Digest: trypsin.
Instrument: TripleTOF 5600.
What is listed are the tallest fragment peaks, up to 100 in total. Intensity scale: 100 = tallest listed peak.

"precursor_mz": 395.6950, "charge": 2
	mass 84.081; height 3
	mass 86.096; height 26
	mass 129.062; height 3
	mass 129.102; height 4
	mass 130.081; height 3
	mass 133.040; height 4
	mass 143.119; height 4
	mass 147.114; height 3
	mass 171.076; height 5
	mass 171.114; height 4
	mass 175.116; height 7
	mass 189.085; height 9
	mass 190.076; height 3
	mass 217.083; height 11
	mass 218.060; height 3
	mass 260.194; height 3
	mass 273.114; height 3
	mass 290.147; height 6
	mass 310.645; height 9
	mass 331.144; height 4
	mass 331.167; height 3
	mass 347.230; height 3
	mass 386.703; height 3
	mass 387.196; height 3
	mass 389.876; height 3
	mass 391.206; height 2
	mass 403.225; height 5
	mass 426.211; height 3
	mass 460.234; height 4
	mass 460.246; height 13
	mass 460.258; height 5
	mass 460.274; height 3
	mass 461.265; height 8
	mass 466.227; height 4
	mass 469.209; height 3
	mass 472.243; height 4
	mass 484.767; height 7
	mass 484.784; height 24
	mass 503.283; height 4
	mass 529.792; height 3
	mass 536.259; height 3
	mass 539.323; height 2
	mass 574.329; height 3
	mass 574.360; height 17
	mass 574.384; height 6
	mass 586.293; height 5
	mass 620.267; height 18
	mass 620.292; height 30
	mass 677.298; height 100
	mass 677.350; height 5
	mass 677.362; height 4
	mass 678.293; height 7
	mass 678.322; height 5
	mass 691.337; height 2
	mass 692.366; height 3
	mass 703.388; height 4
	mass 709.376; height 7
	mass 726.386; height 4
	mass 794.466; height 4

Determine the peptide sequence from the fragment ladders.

With m/z 395.6950 and charge 2+, the precursor has a neutral mass of 789.375 Da.

Stepping through the y ions from the C-terminus, beginning from water plus a proton (19.018):
y1 175.116: +156.098 = R
y2 290.147: +115.031 = D
y3 403.225: +113.078 = L/I
y4 460.246: +57.021 = G
y5 620.292: +160.046 = C(+57.02)
y6 677.298: +57.006 = G
The gap from the last y ion to the whole peptide (MH+) is 113.08, which corresponds to L/I

For the b series, read from the N-terminus and start from a proton (1.007):
b2 171.114: +170.107 = a gap, perhaps A + V, or G + L/I
b3 331.144: +160.030 = C(+57.02)

The peptide assignment is IGC[+57.0215]GLDR, for which the calculated mass is 789.380 Da. The ladders do not distinguish L from I.

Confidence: confident
Interpreted peaks: 175.116: y1 | 290.147: y2 | 403.225: y3 | 460.246: y4 | 620.292: y5 | 310.645: y5++ | 677.298: y6 | 171.114: b2 | 331.144: b3 | 273.114: y2-NH3 | 143.119: a2 | 218.060: int(GC[+57.0215]) | 86.096: L/I immonium